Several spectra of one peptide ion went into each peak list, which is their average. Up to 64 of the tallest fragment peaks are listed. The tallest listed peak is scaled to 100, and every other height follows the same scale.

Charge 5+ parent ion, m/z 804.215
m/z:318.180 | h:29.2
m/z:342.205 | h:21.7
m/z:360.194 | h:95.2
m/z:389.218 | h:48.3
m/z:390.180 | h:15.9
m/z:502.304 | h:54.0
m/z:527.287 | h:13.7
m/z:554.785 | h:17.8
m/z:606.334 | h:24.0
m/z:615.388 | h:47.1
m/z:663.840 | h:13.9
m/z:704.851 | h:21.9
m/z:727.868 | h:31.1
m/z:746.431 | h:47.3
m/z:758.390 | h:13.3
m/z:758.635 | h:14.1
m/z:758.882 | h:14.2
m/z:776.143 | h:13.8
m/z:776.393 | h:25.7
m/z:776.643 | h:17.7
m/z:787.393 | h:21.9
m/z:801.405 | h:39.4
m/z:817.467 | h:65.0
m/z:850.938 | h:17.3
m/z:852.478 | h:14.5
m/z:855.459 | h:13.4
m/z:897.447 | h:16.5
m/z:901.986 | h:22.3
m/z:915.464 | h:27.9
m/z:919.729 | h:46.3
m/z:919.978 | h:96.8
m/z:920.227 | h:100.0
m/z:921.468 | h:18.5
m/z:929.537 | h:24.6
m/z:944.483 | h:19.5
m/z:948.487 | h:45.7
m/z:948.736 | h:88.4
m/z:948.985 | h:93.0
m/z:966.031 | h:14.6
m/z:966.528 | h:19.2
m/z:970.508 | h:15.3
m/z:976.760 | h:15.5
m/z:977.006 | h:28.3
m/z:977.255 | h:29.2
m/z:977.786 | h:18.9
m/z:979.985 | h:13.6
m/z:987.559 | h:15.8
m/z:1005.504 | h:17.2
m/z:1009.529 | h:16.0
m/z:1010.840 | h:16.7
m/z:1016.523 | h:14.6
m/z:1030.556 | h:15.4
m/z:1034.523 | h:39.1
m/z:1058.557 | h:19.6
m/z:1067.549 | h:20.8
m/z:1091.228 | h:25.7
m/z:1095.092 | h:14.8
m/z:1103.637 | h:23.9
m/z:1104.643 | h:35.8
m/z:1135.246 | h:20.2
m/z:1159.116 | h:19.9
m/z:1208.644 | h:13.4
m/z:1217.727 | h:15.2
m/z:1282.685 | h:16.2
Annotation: 318.180 [y3] | 389.218 [y4] | 502.304 [y5] | 615.388 [y6] | 746.431 [y7] | 817.467 [y8] | 901.986 [y17++] | 966.031 [y18++] | 1159.116 [y21++] | 1208.644 [y22++] | 970.508 [y26+++] | 342.205 [b3] | 554.785 [b9++] | 663.840 [b11++] | 727.868 [b12++] | 801.405 [b13++] | 850.938 [b14++] | 915.464 [b15++] | 979.985 [b16++] | 1010.840 [b25+++] | 1034.523 [b26+++] | 1067.549 [b27+++] | 1091.228 [b28+++] | 966.528 [y18++ iso1]
Suggested sequence: LLDPNRFHDFAQFVEEQKNYRPVADAVAMLLAGNK
P(correct): 99%
Modified residues: none
Elemental formula: C181H278N50O52S
Calculated monoisotopic mass: 4016.0367 Da
Intensity explained: 36%
Organism: Escherichia coli

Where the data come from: Biological source: Escherichia coli. Method used for fragmentation: HCD.